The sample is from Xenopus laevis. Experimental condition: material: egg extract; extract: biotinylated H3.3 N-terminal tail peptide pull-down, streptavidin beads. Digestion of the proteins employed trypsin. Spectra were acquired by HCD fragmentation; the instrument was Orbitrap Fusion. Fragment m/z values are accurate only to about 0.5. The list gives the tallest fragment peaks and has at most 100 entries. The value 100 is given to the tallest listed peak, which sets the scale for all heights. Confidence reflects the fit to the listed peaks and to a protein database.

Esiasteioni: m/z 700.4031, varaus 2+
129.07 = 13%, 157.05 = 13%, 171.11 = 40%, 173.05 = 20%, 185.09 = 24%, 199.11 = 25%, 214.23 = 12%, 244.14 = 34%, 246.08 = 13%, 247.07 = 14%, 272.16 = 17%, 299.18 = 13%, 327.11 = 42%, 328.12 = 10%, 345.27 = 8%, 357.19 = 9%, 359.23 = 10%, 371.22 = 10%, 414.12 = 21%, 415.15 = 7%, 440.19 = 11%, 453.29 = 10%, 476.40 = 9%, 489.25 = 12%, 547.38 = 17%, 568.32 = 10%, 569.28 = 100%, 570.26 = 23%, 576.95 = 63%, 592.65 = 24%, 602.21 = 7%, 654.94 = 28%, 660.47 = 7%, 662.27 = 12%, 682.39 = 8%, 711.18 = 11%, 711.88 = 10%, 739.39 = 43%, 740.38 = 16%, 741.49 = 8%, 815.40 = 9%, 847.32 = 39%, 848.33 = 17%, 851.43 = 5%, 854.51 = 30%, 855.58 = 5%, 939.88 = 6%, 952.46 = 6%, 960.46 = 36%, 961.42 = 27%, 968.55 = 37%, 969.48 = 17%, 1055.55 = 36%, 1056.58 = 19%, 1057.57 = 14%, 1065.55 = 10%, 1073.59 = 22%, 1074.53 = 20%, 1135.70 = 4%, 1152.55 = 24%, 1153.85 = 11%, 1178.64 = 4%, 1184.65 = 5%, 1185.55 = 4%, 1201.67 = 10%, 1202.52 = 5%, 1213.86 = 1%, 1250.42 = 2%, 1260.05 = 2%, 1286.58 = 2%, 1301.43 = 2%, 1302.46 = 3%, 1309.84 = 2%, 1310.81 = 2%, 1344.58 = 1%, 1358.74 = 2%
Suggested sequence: VVQILNADAMVVK (99%)
Molecular formula: C62H110N16O18S
Calculated mass: 1398.7905 Da
Precursor error: +0.8 ppm
Intensity explained: 32%
Bonds covered: 8 of 12
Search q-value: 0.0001
Measured neutral mass: 1398.792 Da
Stretches of unproven order: N6-A7, A9-M10, V12-K13
Identified fragments:
129.07	y1-H2O
171.11	a2
199.11	b2
246.08	y2
299.18	a3
327.11	b3
345.27	y3
440.19	b4
547.38	y5
662.27	y6
847.32	y8
848.33	y8 iso1
960.46	y9
961.42	y9 iso1
1055.55	b10
1073.59	y10
1184.65	y11-NH3
1185.55	y11-NH3 iso1
1201.67	y11
1202.52	y11 iso1